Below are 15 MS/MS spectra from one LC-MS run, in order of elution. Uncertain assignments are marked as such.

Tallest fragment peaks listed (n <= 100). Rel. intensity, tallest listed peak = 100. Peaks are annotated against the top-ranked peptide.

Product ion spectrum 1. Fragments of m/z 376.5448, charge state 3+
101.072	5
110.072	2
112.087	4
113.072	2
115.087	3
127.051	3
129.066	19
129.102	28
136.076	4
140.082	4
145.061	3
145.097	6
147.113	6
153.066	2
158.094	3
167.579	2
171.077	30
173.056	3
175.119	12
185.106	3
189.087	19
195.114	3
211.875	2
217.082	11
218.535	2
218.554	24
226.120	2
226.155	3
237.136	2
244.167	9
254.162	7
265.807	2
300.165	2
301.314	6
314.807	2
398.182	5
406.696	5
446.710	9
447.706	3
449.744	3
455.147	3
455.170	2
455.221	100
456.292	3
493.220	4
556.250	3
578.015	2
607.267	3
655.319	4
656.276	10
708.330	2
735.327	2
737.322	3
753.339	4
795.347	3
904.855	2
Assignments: none
Ranking: no peptide assigned

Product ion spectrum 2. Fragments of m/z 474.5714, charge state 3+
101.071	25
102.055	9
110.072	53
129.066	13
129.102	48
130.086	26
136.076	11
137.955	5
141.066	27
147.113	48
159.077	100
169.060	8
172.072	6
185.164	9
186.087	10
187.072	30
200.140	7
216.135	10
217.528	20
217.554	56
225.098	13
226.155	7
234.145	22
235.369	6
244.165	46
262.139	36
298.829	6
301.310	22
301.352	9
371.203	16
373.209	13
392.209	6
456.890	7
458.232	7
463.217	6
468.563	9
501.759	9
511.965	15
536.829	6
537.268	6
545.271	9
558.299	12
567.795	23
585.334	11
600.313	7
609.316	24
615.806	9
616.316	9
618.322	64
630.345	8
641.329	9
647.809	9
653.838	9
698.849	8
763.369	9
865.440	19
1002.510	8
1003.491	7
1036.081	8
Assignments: 147.113 (y1), 234.145 (y2), 371.203 (y3), 585.334 (y5), 567.795 (y9(2+)), 618.322 (y10(2+)), 653.838 (y11(2+)), 187.072 (b2), 129.102 (y1-H2O), 130.086 (y1-NH3), 216.135 (y2-H2O), 609.316 (y10-H2O(2+)), 169.060 (b2-H2O), 159.077 (a2), 468.563 (p-H2O(3+)), 225.098 (int. HS), 458.232 (int. ATER), 102.055 (E immonium), 110.072 (H immonium), 136.076 (Y immonium)
Ranking:
* DATERYTTLHSK 98%
PTMs: none

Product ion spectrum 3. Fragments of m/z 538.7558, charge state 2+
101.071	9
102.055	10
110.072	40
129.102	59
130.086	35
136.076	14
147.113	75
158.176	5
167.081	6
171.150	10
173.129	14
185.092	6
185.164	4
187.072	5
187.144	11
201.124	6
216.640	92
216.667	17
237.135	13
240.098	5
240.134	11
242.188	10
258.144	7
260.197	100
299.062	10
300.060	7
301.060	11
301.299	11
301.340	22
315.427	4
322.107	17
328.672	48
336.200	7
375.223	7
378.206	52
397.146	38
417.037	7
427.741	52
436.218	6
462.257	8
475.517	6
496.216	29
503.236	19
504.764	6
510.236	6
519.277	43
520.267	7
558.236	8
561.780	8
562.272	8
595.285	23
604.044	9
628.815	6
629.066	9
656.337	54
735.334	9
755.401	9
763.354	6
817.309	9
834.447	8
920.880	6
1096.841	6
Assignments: none
Ranking: no reliable match

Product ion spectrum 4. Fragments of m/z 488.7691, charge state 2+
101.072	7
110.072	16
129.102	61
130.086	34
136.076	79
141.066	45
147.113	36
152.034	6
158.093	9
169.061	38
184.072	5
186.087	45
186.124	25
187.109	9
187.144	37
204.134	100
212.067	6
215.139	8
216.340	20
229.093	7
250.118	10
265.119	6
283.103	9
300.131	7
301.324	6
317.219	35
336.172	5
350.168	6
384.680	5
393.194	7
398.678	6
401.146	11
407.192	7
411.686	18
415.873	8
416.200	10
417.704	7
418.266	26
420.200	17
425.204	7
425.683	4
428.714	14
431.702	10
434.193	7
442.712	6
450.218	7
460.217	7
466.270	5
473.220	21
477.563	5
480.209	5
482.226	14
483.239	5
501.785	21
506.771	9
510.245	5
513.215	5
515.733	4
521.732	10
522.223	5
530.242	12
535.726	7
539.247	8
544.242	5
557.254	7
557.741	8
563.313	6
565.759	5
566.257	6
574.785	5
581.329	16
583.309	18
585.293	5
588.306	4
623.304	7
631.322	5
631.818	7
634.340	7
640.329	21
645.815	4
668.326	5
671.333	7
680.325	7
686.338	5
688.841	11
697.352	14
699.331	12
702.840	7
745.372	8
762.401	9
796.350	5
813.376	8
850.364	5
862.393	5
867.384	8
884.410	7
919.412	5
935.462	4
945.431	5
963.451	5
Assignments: 147.113 (y1), 450.218 (y4), 634.340 (y6), 762.401 (y7), 215.139 (b2), 129.102 (y1-H2O), 130.086 (y1-NH3), 745.372 (y7-NH3), 187.144 (a2), 101.072 (Q immonium)
Ranking:
* TLQALSSEK 75%
* another sequence or form 25%

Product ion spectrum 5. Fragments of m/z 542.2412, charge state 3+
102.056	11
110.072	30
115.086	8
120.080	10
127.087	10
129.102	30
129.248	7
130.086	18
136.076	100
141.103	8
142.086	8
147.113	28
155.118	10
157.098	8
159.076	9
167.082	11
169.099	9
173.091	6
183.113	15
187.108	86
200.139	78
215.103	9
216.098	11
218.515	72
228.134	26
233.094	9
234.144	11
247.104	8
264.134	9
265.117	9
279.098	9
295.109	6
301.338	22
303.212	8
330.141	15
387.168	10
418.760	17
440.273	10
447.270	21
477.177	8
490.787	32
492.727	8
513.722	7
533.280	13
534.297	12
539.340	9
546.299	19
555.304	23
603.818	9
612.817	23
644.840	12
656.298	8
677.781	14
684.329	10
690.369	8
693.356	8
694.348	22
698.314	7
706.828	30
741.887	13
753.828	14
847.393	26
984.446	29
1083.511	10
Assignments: none
Ranking: no peptide assigned

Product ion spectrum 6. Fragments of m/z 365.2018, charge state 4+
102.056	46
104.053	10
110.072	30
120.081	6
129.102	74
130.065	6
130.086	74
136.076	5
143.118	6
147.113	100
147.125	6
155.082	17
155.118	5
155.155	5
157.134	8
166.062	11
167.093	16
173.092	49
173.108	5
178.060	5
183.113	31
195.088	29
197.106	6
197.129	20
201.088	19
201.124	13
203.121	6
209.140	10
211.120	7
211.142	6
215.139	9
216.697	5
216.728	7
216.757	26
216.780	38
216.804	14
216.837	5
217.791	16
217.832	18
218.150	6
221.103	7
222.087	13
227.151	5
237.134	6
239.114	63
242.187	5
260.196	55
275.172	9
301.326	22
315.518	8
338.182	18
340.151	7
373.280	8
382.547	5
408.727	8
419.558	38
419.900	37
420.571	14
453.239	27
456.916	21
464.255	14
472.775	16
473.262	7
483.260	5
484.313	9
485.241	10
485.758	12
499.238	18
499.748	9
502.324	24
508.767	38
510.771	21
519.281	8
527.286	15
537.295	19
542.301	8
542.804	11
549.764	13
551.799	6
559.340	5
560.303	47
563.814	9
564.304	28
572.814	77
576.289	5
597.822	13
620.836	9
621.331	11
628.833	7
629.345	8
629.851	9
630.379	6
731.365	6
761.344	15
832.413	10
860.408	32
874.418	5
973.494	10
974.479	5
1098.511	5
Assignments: 147.113 (y1), 218.150 (y2), 472.775 (y7(2+)), 315.518 (y7(3+)), 537.295 (y8(2+)), 572.814 (y9(2+)), 201.088 (b2), 129.102 (y1-H2O), 130.086 (y1-NH3), 201.124 (y2-NH3), 464.255 (y7-NH3(2+)), 563.814 (y9-H2O(2+)), 564.304 (y9-NH3(2+)), 173.092 (a2), 102.056 (E immonium)
Ranking:
* AELAEVRREWAK 95%
PTMs: none

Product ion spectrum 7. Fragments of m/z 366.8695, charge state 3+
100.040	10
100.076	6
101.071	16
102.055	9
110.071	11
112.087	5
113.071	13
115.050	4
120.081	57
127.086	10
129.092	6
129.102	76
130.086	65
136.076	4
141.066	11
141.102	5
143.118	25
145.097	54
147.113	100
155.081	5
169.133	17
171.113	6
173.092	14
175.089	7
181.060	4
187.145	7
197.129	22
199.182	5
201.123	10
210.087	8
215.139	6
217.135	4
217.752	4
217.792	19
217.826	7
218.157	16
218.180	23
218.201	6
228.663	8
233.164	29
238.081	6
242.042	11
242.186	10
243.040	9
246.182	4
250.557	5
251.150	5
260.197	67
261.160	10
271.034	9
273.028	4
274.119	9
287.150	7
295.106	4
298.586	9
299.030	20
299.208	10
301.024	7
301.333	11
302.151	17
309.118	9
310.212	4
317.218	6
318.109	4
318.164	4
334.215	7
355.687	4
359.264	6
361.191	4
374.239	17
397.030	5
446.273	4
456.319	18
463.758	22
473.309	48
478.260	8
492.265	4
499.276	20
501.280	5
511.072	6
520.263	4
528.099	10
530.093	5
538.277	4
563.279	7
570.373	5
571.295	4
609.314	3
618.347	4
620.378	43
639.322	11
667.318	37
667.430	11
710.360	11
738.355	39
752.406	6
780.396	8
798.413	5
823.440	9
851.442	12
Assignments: 147.113 (y1), 260.197 (y2), 463.758 (y7(2+)), 499.276 (y8(2+)), 173.092 (b2), 710.360 (b6), 355.687 (b6(2+)), 129.102 (y1-H2O), 130.086 (y1-NH3), 242.186 (y2-H2O), 155.081 (b2-H2O), 302.151 (b3-H2O), 145.097 (a2), 361.191 (p-NH3(3+)), 538.277 (int. FRFS), 102.055 (E immonium), 112.087 (R-NH3 immonium), 120.081 (F immonium)
Ranking:
* TAFRFSELK 70%
* another sequence or form 30%

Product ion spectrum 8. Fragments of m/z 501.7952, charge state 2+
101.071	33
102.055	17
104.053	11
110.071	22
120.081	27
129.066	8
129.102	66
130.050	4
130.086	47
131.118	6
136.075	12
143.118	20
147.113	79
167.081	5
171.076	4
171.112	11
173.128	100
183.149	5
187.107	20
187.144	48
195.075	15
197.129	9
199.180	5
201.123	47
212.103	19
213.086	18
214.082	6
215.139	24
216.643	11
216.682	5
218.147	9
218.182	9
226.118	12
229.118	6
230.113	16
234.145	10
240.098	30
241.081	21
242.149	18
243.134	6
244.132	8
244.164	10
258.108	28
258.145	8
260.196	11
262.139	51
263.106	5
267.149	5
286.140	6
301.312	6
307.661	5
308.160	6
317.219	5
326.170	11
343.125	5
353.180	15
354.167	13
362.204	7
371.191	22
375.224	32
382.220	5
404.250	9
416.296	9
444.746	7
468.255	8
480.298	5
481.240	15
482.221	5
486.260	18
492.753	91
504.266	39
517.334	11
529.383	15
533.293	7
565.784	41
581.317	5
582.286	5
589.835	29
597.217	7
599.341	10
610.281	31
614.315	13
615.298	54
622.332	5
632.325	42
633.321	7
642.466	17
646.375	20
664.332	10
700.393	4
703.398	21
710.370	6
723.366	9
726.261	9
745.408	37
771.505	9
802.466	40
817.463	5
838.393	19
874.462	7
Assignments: 147.113 (y1), 404.250 (y3), 533.293 (y4), 267.149 (y4(2+)), 646.375 (y5), 703.398 (y6), 802.466 (y7), 201.123 (b2), 599.341 (b6), 129.102 (y1-H2O), 130.086 (y1-NH3), 258.145 (y4-H2O(2+)), 710.370 (b7-H2O), 173.128 (a2), 102.055 (E immonium)
Ranking:
* TVVGIEEKK 90%
PTMs: none

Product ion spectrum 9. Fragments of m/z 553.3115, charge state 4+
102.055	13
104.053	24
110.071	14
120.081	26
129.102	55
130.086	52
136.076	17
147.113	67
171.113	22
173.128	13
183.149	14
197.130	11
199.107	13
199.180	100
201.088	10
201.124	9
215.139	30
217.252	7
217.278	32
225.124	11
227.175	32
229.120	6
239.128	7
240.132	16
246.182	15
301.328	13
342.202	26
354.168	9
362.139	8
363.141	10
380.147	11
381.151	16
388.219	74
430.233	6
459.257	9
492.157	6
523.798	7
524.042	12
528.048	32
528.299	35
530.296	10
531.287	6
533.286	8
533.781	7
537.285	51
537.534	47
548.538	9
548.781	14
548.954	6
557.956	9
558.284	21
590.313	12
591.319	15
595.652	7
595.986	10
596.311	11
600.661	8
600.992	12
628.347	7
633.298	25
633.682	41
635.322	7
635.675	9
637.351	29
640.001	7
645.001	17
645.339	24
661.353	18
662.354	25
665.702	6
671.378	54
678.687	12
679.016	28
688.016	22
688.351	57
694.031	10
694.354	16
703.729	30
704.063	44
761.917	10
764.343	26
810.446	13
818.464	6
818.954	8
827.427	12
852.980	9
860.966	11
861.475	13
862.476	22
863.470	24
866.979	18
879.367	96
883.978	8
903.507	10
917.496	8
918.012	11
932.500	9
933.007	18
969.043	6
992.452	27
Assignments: 147.113 (y1), 246.182 (y2), 637.351 (y12(2+)), 633.682 (y17(3+)), 671.378 (y18(3+)), 703.729 (y19(3+)), 528.048 (y19(4+)), 199.107 (b2), 860.966 (b16(2+)), 917.496 (b17(2+)), 129.102 (y1-H2O), 130.086 (y1-NH3), 530.296 (y5-NH3), 628.347 (y12-H2O(2+)), 171.113 (a2), 104.053 (M immonium), 528.299 (y19(4+) isotope), 704.063 (y19(3+) isotope), 861.475 (b16(2+) isotope)
Ranking:
* TPINRNQLTQNRGLGGIMVK 75%
* another sequence or form 25%

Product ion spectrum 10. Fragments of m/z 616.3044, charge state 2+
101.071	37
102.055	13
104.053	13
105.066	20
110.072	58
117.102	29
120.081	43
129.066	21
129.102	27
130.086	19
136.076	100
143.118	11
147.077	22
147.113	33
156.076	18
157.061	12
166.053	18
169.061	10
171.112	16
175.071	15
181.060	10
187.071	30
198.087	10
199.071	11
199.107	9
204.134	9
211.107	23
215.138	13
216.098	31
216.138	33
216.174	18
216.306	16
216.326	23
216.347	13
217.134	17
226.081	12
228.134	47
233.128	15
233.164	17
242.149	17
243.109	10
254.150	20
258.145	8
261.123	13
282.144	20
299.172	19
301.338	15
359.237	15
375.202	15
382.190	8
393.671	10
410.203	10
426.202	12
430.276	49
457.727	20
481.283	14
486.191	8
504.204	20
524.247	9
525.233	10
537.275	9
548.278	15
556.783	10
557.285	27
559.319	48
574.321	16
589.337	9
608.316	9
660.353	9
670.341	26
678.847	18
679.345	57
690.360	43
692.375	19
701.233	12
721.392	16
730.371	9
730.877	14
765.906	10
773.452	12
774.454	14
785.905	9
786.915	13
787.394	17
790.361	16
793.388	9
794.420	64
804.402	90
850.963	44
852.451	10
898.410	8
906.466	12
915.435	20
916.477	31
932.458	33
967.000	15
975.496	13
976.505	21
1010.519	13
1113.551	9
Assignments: none
Ranking: unknown

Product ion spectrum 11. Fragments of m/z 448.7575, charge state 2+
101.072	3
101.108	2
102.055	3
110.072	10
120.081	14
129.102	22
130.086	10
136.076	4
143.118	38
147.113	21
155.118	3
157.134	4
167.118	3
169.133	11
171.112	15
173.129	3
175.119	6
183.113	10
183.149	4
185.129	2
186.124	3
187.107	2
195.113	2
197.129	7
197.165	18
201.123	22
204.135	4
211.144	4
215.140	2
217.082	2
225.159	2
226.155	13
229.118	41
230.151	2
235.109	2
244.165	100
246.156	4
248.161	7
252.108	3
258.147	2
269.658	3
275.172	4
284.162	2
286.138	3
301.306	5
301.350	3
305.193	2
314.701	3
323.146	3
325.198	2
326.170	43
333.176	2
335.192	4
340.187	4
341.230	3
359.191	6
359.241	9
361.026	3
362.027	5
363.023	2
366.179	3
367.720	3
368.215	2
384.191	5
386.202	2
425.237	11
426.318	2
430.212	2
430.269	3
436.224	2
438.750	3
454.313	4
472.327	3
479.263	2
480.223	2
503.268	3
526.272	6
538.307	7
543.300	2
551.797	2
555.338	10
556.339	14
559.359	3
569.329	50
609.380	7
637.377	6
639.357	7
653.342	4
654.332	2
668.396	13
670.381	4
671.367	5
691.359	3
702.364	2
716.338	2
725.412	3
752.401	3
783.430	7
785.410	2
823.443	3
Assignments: 175.119 (y1), 668.396 (y5), 783.430 (y6), 229.118 (b2), 366.179 (b3), 479.263 (b4), 201.123 (a2), 110.072 (H immonium)
Ranking:
* LDHLSRR 40%
* another sequence or form 60%

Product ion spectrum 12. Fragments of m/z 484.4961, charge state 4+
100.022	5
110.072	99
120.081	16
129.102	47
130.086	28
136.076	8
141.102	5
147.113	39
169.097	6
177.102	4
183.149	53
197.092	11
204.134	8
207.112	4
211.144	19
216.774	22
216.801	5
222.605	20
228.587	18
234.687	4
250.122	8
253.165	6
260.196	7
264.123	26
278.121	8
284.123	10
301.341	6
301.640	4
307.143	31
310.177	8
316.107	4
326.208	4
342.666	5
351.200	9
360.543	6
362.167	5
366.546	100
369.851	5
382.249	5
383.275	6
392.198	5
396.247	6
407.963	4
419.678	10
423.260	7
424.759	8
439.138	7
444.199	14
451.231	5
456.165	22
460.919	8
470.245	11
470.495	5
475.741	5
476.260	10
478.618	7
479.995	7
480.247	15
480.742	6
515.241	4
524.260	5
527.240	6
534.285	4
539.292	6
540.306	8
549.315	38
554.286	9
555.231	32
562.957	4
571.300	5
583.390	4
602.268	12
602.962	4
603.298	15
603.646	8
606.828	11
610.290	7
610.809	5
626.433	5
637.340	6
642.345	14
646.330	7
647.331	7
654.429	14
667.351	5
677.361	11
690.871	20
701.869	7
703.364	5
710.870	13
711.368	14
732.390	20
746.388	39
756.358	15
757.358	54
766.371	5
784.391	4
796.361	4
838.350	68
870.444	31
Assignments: none
Ranking: unknown

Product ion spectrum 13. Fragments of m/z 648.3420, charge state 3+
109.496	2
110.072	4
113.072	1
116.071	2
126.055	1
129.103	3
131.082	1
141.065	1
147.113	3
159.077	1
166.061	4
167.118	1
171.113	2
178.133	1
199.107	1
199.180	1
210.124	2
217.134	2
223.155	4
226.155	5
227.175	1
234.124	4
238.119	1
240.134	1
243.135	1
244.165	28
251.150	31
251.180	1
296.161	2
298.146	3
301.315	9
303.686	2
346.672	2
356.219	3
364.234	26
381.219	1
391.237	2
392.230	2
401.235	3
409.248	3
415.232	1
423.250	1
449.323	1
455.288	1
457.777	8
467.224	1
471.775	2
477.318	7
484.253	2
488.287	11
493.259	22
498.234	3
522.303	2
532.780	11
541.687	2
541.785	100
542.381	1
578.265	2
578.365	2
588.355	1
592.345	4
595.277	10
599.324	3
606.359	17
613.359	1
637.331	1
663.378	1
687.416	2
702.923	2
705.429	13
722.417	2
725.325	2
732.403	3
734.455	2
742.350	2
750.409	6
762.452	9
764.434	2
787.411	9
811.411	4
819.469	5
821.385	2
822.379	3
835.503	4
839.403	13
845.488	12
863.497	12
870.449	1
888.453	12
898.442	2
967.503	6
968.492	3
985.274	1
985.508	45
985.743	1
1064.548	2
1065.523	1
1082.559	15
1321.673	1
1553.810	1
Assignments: 147.113 (y1), 244.165 (y2), 811.411 (y16(2+)), 251.150 (b2), 967.503 (b9), 484.253 (b9(2+)), 1064.548 (b10), 532.780 (b10(2+)), 129.103 (y1-H2O), 226.155 (y2-H2O), 423.250 (y4-NH3), 223.155 (a2), 110.072 (H immonium)
Ranking:
* HLADGRGFLPGAACHPVPK 35%
* another sequence or form 65%
Looks chimeric with: LHIIEVGTPPTGNQPFPK [z=3] - 364.234 (b3), 477.318 (b4), 488.287 (y4), 606.359 (b5), 863.497 (b8), 888.453 (y8), 985.508 (y9), 1082.559 (y10)

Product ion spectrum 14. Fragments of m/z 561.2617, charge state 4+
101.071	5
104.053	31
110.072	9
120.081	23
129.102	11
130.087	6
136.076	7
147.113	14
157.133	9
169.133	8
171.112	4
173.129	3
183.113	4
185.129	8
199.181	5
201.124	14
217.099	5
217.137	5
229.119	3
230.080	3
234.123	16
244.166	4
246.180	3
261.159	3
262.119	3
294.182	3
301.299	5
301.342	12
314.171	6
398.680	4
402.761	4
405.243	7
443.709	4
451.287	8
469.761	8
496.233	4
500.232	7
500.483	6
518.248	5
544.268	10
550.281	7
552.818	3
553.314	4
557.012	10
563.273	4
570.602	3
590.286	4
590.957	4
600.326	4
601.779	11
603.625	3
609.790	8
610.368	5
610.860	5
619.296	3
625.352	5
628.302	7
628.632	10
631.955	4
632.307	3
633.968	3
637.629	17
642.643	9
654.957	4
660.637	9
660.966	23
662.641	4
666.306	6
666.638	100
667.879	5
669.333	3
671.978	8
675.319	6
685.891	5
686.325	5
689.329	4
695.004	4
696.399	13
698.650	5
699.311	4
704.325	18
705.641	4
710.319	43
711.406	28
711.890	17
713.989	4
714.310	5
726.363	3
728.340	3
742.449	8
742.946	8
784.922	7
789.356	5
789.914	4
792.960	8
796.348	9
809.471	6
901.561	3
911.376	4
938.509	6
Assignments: none
Ranking: no peptide assigned

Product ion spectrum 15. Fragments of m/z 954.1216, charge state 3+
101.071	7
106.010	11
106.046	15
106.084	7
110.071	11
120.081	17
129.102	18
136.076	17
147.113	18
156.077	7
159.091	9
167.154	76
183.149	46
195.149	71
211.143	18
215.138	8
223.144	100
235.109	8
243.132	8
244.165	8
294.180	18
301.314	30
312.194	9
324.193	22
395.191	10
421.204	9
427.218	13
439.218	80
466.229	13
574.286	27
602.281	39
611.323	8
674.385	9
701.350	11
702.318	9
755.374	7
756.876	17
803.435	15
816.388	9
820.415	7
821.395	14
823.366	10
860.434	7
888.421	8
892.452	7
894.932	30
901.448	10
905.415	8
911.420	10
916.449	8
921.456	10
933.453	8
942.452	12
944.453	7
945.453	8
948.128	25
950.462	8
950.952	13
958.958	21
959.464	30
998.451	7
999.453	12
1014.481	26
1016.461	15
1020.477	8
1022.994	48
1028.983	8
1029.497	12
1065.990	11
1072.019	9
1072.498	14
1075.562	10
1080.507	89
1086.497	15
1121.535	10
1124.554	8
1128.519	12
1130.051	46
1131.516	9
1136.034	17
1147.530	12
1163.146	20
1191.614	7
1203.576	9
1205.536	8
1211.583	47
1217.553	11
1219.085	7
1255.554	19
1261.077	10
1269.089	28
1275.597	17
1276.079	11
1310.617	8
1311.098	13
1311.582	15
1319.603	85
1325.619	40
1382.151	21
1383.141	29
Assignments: none
Ranking: no peptide assigned

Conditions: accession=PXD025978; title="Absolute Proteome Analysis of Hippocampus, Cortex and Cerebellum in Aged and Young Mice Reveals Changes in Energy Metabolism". Taxonomy: Mus musculus. The sample: strain: C57BL/10J; extract: SDS lysate, MED FASP LysC and trypsin digest. Digestion was done with trypsin. Fragmentation: HCD; instrument: Q Exactive HF.